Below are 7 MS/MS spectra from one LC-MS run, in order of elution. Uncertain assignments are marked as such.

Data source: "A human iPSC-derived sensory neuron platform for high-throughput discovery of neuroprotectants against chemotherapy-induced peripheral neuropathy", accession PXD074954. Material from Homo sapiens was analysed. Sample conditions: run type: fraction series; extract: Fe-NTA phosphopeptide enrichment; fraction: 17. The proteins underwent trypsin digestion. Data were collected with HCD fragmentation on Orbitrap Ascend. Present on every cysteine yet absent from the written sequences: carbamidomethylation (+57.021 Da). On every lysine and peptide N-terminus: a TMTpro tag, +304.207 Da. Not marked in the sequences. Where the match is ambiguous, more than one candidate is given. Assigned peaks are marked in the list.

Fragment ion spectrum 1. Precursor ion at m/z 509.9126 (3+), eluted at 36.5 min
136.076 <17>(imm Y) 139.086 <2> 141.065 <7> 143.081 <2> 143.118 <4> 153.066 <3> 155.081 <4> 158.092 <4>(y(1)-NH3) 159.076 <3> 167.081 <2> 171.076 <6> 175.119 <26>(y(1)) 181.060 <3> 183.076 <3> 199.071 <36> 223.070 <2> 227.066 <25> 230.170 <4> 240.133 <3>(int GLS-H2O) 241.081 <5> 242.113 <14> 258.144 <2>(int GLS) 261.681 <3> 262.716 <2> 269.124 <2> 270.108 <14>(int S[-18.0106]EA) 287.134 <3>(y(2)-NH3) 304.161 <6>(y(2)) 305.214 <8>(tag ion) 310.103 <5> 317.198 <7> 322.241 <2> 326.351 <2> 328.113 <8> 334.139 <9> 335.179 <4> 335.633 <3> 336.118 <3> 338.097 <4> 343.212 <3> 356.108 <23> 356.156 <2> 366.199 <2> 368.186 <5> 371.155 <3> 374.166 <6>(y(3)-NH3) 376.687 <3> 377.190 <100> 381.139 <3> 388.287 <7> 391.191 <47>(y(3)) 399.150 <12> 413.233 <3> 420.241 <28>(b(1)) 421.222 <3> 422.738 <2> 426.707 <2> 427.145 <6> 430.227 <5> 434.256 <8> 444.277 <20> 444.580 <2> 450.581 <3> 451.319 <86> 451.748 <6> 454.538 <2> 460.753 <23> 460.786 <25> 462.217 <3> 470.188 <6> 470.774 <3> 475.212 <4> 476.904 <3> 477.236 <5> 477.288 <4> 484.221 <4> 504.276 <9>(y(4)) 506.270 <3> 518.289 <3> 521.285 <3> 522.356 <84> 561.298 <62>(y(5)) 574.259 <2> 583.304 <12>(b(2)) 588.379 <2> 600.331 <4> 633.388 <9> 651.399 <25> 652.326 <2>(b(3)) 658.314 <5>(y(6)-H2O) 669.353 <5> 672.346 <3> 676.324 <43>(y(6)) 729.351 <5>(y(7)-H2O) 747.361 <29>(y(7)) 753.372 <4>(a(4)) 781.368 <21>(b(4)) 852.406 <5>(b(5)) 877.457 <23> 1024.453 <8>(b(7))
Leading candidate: DYS[-18.0106]EADGLSER
Match confidence: good
Modified residues: dehydration on S3; Elemental formula: C58[13C]7H99N15[15N]2O25; Precursor mass error: -0.9 ppm; Bond coverage: 10 of 10; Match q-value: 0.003

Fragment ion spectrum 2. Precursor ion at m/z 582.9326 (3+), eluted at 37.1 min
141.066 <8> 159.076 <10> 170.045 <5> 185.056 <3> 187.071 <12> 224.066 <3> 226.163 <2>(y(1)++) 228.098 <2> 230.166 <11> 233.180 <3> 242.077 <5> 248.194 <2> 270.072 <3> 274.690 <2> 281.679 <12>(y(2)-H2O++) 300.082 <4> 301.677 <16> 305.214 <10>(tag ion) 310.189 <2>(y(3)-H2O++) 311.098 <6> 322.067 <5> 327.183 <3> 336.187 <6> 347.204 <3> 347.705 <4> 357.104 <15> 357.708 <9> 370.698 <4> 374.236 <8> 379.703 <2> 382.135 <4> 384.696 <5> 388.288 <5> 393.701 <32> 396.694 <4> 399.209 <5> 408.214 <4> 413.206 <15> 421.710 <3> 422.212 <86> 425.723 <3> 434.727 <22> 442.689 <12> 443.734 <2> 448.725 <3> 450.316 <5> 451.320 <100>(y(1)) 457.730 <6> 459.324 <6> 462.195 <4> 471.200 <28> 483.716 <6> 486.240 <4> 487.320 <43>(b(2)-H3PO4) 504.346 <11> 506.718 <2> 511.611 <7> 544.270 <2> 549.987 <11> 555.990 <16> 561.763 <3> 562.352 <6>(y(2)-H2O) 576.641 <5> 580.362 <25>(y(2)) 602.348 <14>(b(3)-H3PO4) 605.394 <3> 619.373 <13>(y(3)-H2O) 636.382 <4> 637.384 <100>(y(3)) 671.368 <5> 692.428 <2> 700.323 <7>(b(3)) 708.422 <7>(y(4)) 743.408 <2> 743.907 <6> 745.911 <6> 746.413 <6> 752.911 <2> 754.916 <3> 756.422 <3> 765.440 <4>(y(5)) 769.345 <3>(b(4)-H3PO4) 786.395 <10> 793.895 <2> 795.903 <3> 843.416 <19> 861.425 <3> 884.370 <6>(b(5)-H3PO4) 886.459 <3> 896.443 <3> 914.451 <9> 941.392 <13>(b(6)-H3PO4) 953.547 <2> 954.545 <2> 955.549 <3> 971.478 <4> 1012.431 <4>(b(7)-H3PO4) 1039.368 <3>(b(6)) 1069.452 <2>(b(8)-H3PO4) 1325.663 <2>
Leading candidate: S[+79.9663]LDS[+79.9663]N[+0.9840]GAGEK
Match confidence: good
Modified residues: phosphorylation on S1, phosphorylation on S4 and deamidation on N5; Elemental formula: C54[13C]14H115N13[15N]4O31P2; Precursor mass error: -0.7 ppm; Bond coverage: 6 of 9

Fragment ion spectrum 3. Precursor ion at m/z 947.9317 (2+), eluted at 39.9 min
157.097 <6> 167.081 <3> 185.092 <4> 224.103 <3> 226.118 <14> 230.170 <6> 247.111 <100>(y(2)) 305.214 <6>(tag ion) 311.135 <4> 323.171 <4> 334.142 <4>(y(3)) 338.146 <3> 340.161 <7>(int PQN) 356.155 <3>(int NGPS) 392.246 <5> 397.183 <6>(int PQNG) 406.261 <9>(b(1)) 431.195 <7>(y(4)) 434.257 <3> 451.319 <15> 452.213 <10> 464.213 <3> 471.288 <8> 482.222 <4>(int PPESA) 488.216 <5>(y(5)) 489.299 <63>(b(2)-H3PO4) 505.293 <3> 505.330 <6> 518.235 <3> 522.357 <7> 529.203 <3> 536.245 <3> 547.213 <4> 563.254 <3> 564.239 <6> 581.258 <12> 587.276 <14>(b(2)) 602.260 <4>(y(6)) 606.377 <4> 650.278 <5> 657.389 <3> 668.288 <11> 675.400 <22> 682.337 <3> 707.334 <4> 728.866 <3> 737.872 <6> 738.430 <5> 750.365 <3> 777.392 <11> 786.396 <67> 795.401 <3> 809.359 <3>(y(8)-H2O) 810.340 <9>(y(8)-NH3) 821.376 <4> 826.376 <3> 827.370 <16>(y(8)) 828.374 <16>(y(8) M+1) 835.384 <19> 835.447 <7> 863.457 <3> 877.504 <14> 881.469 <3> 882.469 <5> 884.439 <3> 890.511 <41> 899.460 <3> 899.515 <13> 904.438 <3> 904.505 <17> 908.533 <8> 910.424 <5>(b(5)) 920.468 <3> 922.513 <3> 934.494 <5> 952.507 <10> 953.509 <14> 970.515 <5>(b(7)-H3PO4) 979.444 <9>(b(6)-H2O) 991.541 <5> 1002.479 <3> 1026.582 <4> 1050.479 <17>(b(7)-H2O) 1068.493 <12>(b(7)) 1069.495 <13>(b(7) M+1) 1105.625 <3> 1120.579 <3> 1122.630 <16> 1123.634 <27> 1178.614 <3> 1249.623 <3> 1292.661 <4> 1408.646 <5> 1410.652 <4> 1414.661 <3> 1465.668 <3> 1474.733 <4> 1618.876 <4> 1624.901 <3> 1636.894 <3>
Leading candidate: TT[+79.9663]PPESAPQNGPSPM
Match confidence: firm
Modified residues: phosphorylation on T2; Elemental formula: C71[13C]7H125N18[15N]2O30PS; Precursor mass error: -0.8 ppm; Bond coverage: 9 of 14; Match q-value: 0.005

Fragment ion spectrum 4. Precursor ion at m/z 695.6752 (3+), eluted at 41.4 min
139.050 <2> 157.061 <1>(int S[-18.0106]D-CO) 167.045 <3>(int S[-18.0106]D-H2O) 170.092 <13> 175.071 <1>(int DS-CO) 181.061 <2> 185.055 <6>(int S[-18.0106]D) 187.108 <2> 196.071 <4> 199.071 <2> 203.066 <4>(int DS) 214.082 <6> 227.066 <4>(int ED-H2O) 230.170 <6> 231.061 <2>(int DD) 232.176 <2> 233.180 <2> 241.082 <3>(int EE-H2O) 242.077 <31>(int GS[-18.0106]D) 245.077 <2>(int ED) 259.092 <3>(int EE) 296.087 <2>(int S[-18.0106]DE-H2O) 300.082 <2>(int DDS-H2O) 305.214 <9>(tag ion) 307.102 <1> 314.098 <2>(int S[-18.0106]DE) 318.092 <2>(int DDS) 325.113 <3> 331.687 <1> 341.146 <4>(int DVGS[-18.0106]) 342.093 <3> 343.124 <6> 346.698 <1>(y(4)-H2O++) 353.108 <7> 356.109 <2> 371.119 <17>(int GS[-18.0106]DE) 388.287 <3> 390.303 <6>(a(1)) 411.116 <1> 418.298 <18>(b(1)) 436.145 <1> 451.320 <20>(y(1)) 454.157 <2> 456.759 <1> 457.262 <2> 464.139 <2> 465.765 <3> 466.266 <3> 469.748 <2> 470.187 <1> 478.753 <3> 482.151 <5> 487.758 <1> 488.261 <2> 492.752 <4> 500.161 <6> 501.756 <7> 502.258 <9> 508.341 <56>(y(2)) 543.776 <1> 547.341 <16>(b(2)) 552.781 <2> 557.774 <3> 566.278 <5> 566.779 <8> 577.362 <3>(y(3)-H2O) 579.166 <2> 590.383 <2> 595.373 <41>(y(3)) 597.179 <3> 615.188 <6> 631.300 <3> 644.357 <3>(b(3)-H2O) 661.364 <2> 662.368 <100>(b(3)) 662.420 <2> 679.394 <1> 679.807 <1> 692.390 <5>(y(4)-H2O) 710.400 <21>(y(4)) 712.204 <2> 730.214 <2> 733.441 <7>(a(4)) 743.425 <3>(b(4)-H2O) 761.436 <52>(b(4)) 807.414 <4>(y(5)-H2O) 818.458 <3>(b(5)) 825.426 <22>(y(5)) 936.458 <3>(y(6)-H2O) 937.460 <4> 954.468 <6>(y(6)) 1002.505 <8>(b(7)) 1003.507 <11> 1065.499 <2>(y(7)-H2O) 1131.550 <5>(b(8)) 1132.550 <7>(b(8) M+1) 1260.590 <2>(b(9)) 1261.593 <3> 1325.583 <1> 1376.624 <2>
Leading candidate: IEDVGS[-18.0106]DEEDDSGK
Match confidence: fair
Other candidates: IEDVGSD[-18.0106]EEDDSGK - speculative

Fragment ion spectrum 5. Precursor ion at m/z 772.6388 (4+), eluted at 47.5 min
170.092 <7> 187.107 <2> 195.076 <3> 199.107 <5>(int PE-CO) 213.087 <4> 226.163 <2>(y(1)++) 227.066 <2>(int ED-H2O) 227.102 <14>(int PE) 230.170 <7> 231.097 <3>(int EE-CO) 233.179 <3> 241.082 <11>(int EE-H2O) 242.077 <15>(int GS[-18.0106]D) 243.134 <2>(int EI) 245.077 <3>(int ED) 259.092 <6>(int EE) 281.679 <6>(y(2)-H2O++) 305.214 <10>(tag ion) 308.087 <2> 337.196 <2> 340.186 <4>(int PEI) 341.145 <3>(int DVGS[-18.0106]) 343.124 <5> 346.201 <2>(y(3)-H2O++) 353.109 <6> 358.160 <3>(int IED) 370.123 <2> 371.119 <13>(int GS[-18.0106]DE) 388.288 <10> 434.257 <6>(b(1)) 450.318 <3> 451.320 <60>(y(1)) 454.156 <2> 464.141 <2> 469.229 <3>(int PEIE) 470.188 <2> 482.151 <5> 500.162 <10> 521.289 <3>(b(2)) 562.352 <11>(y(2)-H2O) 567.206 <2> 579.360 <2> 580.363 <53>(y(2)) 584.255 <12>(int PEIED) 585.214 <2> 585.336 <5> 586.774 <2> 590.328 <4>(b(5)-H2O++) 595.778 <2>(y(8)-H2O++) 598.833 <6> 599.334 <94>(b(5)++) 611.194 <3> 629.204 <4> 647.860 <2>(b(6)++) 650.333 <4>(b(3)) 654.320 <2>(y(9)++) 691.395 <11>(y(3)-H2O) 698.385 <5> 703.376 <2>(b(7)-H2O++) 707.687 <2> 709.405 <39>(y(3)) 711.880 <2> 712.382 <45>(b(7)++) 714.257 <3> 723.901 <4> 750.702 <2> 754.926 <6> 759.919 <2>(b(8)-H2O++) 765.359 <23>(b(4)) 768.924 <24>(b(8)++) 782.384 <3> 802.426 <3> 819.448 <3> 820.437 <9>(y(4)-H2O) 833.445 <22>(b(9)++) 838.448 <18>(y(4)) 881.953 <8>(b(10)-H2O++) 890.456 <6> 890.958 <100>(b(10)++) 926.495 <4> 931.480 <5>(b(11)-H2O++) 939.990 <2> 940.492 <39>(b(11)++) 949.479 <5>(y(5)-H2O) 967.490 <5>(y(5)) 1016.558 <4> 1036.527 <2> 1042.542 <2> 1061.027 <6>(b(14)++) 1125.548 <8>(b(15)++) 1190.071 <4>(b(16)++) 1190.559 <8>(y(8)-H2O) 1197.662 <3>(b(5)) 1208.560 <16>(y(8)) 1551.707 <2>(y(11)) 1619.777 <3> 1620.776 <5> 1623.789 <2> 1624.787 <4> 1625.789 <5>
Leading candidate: ESEDKPEIEDVGS[-18.0106]DEEEEK
Match confidence: fair
Other candidates: ESEDKPEIEDVGSD[-18.0106]EEEEK - speculative

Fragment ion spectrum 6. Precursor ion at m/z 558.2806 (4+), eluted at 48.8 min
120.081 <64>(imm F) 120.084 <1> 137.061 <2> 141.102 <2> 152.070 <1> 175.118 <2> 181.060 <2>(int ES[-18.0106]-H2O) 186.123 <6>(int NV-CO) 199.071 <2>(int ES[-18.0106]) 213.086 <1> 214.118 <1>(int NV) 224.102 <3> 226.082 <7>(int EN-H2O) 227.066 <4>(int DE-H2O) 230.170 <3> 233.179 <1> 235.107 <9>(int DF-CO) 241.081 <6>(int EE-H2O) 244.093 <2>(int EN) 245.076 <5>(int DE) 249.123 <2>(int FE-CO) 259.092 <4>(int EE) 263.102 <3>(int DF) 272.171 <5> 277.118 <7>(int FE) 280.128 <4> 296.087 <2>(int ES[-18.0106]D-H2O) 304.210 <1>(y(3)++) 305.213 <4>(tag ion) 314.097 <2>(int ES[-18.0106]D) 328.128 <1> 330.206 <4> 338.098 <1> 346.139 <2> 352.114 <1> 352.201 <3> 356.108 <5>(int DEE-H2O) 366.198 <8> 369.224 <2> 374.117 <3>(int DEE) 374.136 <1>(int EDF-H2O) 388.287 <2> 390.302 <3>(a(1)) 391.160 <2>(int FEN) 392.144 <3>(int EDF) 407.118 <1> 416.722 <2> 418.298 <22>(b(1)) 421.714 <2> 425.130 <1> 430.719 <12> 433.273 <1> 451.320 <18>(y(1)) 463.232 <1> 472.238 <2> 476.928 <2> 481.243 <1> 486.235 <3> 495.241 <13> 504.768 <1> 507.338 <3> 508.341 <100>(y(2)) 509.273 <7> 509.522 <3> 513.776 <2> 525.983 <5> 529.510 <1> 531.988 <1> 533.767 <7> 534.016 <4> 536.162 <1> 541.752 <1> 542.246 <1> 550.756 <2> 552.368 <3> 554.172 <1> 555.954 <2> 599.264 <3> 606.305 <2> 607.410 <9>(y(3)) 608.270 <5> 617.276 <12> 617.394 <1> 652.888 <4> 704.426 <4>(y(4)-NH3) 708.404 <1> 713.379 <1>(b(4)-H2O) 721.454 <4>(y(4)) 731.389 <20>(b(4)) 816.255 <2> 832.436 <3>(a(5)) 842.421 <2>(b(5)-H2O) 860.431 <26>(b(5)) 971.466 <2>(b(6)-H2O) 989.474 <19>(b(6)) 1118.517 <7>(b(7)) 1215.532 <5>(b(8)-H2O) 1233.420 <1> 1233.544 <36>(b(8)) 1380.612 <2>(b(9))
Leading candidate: IES[-18.0106]DEEEDFENVGK
Match confidence: fair
Other candidates: IESD[-18.0106]EEEDFENVGK - speculative

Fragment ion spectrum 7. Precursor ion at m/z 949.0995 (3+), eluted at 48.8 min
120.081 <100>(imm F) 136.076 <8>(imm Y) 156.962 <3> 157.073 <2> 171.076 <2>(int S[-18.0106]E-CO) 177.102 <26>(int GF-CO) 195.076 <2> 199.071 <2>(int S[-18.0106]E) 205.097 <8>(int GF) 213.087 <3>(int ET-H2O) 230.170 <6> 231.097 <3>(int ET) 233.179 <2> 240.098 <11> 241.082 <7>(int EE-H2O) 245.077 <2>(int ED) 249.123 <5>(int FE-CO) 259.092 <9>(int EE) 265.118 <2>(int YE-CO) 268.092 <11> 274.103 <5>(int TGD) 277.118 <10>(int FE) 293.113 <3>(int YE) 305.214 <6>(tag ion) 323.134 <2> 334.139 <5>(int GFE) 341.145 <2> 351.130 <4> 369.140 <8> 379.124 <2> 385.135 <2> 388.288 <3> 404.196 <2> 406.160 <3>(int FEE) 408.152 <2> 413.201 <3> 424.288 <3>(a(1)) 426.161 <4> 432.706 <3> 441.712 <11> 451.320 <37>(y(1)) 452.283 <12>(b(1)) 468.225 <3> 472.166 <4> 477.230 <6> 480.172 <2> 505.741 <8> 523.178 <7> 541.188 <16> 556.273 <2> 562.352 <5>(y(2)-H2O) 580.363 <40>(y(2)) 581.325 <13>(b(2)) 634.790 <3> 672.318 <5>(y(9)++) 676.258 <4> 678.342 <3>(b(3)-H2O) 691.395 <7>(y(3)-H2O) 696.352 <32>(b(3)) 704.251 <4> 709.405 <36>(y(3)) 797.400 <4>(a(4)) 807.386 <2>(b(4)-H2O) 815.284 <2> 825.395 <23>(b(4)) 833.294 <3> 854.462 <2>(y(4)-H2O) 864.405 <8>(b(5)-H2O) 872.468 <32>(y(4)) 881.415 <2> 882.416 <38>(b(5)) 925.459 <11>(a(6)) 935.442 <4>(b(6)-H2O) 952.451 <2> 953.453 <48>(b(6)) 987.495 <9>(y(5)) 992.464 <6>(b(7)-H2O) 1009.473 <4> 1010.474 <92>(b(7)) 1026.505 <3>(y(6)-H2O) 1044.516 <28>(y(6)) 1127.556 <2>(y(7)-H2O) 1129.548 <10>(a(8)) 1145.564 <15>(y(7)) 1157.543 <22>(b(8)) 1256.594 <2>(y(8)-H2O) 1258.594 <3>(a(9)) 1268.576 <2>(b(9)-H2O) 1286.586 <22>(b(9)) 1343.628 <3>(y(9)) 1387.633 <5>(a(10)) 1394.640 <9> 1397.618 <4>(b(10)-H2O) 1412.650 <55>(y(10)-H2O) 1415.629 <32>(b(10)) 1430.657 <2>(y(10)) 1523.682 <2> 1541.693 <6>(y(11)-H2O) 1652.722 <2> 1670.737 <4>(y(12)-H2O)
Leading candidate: FEDEGAGFEESS[-18.0106]ETGDYEEK
Match confidence: fair
Other candidates: FEDEGAGFEES[-18.0106]SETGDYEEK - speculative